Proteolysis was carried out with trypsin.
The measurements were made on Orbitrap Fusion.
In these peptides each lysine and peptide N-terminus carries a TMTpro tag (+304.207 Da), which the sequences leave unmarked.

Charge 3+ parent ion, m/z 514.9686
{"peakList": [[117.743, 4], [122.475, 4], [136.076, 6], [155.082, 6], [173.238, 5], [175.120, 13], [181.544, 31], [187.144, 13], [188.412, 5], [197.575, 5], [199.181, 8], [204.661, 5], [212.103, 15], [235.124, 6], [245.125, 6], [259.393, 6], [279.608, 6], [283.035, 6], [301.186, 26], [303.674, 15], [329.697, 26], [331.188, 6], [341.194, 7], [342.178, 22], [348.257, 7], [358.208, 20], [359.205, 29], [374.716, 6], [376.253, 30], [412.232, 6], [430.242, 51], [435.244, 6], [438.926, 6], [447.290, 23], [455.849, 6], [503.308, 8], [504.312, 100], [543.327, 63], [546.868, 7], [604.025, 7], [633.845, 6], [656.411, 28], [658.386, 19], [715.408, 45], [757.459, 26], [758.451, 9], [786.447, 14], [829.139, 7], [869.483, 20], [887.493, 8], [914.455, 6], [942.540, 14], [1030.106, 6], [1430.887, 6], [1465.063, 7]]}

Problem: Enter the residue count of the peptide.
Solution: 14 amino acid residues.

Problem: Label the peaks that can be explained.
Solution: y1 +R at 175.120, y3 +PS at 359.205, y4 +A at 430.242, y5 +L at 543.327, y6 +L at 656.411, y7 +T at 757.459, y10 +GGA at 942.540, b1 +A at 376.253, b2 +A at 447.290, b3 +G at 504.312, b5 +PG at 658.386, b6 +G at 715.408, b7 +A at 786.447, b8 +T at 887.493, y2-NH3 at 245.125, y3-H2O at 341.194, y3-NH3 at 342.178, y4-H2O at 412.232, b8-H2O at 869.483, a1 at 348.257, a7 at 758.451, internal-GP at 155.082, internal-GPG at 212.103

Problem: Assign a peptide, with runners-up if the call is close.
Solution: AAGPGGATLLAPSR (confidence 0.99)

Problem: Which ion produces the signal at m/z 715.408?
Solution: The annotation at m/z 715.408 is b6, which stands for the first 6 residues (AAGPGG), charge 1+.

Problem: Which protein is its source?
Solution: Apical junction component 1 homolog (Ajm1, A2AJA9), residues 617 to 630.